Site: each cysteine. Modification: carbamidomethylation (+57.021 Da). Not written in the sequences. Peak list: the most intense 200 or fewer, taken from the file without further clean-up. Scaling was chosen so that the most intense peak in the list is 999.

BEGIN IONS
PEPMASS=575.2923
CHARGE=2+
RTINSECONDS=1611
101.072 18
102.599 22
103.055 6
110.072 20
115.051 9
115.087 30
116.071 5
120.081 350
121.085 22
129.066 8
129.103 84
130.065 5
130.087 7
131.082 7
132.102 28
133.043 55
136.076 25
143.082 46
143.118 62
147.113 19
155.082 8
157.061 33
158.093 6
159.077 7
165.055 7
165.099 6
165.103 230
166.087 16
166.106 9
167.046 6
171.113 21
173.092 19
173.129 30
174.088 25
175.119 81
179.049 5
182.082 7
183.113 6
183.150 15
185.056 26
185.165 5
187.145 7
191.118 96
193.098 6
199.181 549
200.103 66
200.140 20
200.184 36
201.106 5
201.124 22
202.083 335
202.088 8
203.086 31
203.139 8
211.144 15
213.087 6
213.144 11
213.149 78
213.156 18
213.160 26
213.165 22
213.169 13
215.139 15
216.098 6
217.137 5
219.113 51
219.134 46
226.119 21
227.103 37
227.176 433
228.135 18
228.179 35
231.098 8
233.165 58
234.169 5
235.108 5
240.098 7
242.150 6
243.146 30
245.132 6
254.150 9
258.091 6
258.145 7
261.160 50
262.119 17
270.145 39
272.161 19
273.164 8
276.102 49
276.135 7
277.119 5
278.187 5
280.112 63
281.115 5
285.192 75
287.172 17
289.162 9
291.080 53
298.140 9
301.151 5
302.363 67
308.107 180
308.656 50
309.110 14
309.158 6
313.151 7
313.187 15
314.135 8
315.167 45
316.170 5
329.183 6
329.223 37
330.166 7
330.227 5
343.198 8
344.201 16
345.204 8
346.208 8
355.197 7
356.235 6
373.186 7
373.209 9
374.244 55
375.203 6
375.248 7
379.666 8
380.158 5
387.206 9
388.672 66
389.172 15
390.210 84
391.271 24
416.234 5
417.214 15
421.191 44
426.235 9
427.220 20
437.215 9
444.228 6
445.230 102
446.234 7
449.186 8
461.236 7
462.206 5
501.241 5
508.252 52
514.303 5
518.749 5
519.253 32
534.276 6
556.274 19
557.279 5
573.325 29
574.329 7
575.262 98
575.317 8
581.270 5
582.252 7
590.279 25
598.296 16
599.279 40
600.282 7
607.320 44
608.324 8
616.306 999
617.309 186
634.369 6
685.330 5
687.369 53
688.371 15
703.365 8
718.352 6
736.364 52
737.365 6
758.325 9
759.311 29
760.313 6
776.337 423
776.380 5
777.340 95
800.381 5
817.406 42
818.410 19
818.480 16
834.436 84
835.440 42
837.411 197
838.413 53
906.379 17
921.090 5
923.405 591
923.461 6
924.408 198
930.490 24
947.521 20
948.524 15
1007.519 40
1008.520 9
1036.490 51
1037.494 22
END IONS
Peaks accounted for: y1 +R (175.12), y2 +N (289.16), y3 +T (390.21), y4 +E (519.25), y5 +P (616.31), y5^2 (308.66), y6 +C (776.34), y6^2 (388.67), y7 +F (923.41), y7^2 (462.21), y8 +L (1036.49), y8^2 (518.75), b2 +LL (227.18), b3 +F (374.24), b4 +C (534.28), y1-17 (158.09), y3-17 (373.19), y4-18 (501.24), y5-18 (598.30), y5-17 (599.28), y6-18 (758.33), y6-17 (759.31), y6-18^2 (379.67), y6-17^2 (380.16), y7-17 (906.38), b3-18 (356.24), a2 (199.18), ET-18 internal (213.09), TN internal (216.10), PE internal (227.10), ET internal (231.10), LF-28 internal (233.17), CP internal (258.09), LF internal (261.16), FC-28 internal (280.11), FC internal (308.11), LFC internal (421.19), Imm-F (120.08), Imm-C(cam) (133.04), Imm-F isotope (121.09), a2 isotope (200.18), b2 isotope (228.18), LF-28 internal isotope (234.17), FC-28 internal isotope (281.12), FC internal isotope (309.11), y5^2 isotope (309.16), b3 isotope (375.25), y6^2 isotope (389.17), y5-17 isotope (600.28), y5 isotope (617.31), y6-17 isotope (760.31), y6 isotope (777.34), y7 isotope (924.41), y8 isotope (1037.49)
Call: LLFCPETNR [99%]
Elemental formula: C50H80N14O15S
Theoretical neutral mass: 1148.5648 Da
Intensity explained: 58%
Cleavages seen: 8 of 8
From protein: Dihydrolipoyl dehydrogenase (lpdA, A0AAN5R582)
Position in protein: 399-407
Protein's organism: Legionella pneumophila

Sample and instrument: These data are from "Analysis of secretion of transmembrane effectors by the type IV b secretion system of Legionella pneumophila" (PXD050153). The sample comes from Legionella pneumophila. The digestion used trypsin. Acquisition: HCD on Q Exactive.